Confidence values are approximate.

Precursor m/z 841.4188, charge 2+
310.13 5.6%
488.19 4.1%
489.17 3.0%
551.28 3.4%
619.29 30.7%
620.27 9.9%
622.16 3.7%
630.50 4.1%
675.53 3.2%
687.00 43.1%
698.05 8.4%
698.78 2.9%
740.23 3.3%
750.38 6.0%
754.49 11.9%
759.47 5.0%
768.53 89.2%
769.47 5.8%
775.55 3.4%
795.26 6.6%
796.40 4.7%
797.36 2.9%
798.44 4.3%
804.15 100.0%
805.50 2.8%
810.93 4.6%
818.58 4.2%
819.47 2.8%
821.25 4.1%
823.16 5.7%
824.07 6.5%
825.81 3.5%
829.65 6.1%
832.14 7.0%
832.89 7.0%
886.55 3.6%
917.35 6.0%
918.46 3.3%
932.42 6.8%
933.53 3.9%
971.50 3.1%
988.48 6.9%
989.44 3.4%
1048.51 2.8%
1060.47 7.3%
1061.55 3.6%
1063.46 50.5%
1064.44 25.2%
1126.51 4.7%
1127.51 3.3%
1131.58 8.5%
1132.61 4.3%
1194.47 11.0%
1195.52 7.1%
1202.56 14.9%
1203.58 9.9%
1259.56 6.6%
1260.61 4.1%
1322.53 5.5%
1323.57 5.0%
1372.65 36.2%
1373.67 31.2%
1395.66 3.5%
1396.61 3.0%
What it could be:
1. VFLQMPSEQAAGLYAG, near certain
Formula: C76H116N18O23S; Monoisotopic mass: 1680.8181 Da; Precursor mass error: +2.9 ppm; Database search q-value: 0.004; Protein match: Collagen alpha-1(VIII) chain (COL8A1, P27658); Location: 714-729; Species: Homo sapiens; Precursor neutral mass: 1680.823 Da; Order not shown by the fragments: V1-L3, P6-E8, Y14-G16
Identified fragments: y3 (310.13), b4 (488.19), y6 (551.28), b5 (619.29), b5 13C (620.27), y7 (622.16), y8 (750.38), b8 (932.42), b8 13C (933.53), b9 (1060.47), b9 13C (1061.55), y11 (1063.46), y11 13C (1064.44), b10 (1131.58), b10 13C (1132.61), y12 (1194.47), y12 13C (1195.52), b11 (1202.56), b11 13C (1203.58), b12 (1259.56), b12 13C (1260.61), y13 (1322.53), y13 13C (1323.57), b13 (1372.65), b13 13C (1373.67)

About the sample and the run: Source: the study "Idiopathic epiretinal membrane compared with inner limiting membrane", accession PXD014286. Species sampled: Homo sapiens. Sample details: material: epiretinal membrane; clinical group: idiopathic epiretinal membrane. Proteins were proteolysed with trypsin. Spectra were acquired by CID fragmentation; the instrument was Orbitrap Fusion. Fragment tolerance: 0.5 m/z.